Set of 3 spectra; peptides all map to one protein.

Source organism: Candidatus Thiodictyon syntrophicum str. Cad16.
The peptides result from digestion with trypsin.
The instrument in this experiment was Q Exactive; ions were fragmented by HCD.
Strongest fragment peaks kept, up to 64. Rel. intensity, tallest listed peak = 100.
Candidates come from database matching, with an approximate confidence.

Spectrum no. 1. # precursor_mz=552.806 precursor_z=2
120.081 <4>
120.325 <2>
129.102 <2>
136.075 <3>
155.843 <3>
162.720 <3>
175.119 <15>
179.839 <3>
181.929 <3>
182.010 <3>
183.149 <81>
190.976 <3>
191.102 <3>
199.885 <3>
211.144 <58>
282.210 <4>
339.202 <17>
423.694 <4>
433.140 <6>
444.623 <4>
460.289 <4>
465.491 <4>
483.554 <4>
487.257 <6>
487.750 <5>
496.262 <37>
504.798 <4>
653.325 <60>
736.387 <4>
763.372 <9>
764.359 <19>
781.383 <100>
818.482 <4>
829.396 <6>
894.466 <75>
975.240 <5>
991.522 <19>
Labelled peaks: 175.119 is y1 +R; 653.325 is y5; 781.383 is y6 +Q; 894.466 is y7 +I; 991.522 is y8 +P; 496.262 is y8²⁺; 211.144 is b2 +LP; 763.372 is y6-H2O; 764.359 is y6-NH3; 487.257 is y8-H2O²⁺; 487.750 is y8-NH3²⁺; 183.149 is a2; 339.202 is int(PIQ); 120.081 is immonium F
Proposed peptide: LPIQTTFER, secure

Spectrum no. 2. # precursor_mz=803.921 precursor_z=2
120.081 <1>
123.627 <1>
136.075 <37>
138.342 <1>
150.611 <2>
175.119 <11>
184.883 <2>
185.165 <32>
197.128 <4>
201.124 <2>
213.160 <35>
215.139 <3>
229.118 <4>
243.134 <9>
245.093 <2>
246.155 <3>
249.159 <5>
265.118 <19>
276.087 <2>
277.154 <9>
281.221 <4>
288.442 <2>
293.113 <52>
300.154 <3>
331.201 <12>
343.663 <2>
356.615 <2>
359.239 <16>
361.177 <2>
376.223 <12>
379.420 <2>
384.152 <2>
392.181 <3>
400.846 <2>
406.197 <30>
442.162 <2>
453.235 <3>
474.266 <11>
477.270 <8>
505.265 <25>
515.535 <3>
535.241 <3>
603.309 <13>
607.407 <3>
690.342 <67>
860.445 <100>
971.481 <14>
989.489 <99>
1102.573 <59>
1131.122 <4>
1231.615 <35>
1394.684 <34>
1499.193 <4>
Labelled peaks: 175.119 is y1 +R; 246.155 is y2 +A; 359.239 is y3 +L; 474.266 is y4 +D; 603.309 is y5 +E; 690.342 is y6 +S; 860.445 is y8 +GI; 989.489 is y9 +E; 1102.573 is y10 +I; 1231.615 is y11 +E; 1394.684 is y12 +Y; 213.160 is b2 +VL; 376.223 is b3 +Y; 505.265 is b4 +E; 971.481 is y9-H2O; 185.165 is a2; 477.270 is a4; 201.124 is int(IS); 215.139 is int(EI-CO); 229.118 is int(DL); 243.134 is int(EI); 249.159 is int(LY-CO); 265.118 is int(YE-CO); 277.154 is int(LY); 293.113 is int(YE); 300.154 is int(IEG); 406.197 is int(LYE); 535.241 is int(YEIE); 136.075 is immonium Y
Proposed peptide: VLYEIEGISEDLAR, secure

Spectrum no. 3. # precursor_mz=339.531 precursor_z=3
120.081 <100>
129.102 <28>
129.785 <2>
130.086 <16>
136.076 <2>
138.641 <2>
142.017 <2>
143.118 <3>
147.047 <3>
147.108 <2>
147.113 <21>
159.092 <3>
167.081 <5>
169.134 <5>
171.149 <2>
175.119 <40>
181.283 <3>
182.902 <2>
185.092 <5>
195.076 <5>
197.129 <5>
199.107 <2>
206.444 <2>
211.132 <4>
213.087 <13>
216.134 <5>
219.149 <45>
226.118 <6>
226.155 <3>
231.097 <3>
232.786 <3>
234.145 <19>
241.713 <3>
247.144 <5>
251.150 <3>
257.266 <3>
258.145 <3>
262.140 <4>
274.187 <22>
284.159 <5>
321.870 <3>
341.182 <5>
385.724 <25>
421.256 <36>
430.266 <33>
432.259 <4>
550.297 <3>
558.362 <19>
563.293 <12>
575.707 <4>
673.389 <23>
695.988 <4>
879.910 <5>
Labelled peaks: 147.113 is y1 +K; 234.145 is y2 +S; 430.266 is y4 +PV; 558.362 is y5 +K; 673.389 is y6 +D; 385.724 is y7²⁺ +P; 247.144 is b2 +VF; 129.102 is y1-H2O; 130.086 is y1-NH3; 216.134 is y2-H2O; 219.149 is a2; 169.134 is int(PV-CO); 185.092 is int(PD-CO); 197.129 is int(PV); 213.087 is int(PD); 226.155 is int(KP); 284.159 is int(PVS); 341.182 is int(PDK); 120.081 is immonium F
Proposed peptide: VFPDKPVSK, secure

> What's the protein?
Large ribosomal subunit protein uL16 (rplP, A0A2K8UDJ2).

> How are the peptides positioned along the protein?
VFPDKPVSK (68-76), VLYEIEGISEDLAR (102-115), LPIQTTFER (125-133).

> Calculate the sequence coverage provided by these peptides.
32/137 residues (23%).